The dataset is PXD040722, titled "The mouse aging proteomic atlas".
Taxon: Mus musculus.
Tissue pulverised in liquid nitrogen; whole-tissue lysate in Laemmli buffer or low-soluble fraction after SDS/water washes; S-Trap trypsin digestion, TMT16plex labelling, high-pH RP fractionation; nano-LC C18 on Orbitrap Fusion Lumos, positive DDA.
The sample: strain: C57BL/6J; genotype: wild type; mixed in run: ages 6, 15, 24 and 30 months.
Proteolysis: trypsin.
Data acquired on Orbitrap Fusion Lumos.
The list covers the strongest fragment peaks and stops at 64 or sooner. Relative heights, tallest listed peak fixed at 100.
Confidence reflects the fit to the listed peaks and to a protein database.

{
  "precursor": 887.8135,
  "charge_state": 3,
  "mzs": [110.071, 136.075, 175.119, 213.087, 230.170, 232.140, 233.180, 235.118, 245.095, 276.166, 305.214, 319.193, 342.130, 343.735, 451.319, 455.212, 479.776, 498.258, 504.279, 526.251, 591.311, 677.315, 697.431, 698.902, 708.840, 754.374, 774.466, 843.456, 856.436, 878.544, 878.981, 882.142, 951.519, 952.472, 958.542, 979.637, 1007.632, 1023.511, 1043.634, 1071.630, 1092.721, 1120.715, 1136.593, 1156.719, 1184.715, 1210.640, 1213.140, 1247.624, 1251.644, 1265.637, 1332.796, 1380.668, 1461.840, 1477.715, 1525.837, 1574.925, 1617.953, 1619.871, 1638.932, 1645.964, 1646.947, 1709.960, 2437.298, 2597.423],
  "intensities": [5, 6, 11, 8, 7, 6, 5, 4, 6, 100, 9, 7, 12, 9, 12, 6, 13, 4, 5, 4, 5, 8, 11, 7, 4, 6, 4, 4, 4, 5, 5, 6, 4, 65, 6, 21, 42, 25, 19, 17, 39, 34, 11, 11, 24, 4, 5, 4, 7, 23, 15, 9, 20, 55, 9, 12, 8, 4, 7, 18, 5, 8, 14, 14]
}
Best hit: [+304.2071]-GRPVPM[+15.9949]LIPDELAPTYSLDTR (firm)
Modifications: a TMTpro tag on the N-terminus and oxidation on M6; Mass error: +0.7 ppm; Intensity explained: 76%; Bond coverage: 13 of 20; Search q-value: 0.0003; Organism: Mus musculus; Order not shown by the fragments: G1-M6, P14-T15, L18-D19
Identified fragments:
136.075: immonium Y
175.119: y1
213.087: internal PD
245.095: internal PM[+15.9949]
276.166: y2
305.214: intact tag
342.130: internal PDE
455.212: internal IPDE
479.776: b6++
504.279: y4
526.251: internal PDELA
591.311: y5
677.315: internal PTYSLD
697.431: b4-NH3
698.902: b10++
754.374: y6
882.142: precursor-NH3+++
952.472: y8
958.542: b6
1007.632: b7-CH4SO
1023.511: y9
1043.634: a7
1071.630: b7
1120.715: b8-CH4SO
1136.593: y10
1156.719: a8
1184.715: b8
1247.624: y11-H2O
1265.637: y11
1332.796: b10-CH4SO
1380.668: y12
1461.840: b11-CH4SO
1477.715: y13
1525.837: b11
1574.925: b12-CH4SO
1638.932: b12
1645.964: b13-CH4SO
1709.960: b13